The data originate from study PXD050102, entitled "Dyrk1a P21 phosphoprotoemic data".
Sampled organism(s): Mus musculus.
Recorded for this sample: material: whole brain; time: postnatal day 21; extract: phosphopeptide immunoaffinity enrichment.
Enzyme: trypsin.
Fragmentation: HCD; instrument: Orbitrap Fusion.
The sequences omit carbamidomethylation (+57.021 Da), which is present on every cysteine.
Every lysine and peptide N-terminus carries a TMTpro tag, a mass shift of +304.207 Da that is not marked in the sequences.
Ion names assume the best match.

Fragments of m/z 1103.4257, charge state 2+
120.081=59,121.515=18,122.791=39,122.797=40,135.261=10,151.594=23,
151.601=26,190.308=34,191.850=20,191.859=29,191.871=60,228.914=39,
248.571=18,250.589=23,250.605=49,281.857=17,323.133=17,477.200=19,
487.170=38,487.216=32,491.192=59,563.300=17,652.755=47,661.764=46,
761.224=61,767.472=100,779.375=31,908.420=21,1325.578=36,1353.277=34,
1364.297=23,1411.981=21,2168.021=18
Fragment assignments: b2 563.300 | b4 779.375 | b5 908.420 | immonium F 120.081
Top hit: EESEES[+79.9663]DDDMGFGLFD 60%; else something unlisted 40%
Measured neutral mass: 2204.837 Da